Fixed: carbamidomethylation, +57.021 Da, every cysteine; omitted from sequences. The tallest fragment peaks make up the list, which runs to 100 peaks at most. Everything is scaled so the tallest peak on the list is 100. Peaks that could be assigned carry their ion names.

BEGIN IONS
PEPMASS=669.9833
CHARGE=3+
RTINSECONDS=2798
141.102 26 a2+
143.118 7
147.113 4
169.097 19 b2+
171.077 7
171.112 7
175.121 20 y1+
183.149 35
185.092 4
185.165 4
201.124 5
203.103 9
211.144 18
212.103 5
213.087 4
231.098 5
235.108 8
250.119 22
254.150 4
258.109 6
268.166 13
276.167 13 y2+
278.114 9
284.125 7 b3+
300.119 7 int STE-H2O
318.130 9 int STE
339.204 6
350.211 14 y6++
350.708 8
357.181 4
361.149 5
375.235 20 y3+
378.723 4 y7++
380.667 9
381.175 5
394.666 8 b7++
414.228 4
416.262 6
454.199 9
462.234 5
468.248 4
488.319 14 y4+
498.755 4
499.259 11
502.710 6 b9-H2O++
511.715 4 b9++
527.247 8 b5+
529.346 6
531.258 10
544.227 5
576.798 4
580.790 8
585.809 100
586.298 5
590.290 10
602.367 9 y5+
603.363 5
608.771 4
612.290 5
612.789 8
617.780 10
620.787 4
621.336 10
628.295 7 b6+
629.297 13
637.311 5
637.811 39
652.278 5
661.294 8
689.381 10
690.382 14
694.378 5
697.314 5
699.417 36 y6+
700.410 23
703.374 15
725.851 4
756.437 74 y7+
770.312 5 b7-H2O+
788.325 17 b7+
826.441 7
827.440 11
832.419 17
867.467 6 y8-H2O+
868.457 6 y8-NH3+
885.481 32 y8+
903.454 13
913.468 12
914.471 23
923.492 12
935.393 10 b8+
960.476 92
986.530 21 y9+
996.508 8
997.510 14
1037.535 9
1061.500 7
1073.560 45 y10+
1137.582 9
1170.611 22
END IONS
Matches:
- (+26.02)-AADKDTCFSTEGPNLVTR	probable, 85%
Mods: an acetaldehyde adduct on the N-terminus
Precursor mass error: -4.3 ppm
Matched intensity: 34%
Bond coverage: 15 of 17
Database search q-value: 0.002
Precursor neutral mass: 2006.928 Da
Stretches of unproven order: A1-A2, K4-D5

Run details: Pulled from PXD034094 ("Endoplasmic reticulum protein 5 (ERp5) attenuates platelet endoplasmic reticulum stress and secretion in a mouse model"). The sample comes from Mus musculus. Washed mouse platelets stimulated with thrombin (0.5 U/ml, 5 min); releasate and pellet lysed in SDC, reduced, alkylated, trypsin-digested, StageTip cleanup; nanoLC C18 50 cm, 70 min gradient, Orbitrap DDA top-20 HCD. Sample details: genotype: wild type; material: platelet releasate; treatment: thrombin 0.5 U/ml; time: 5 min; sex: male. For digestion, trypsin was used. Precursors were fragmented using HCD; instrument: Q Exactive HF.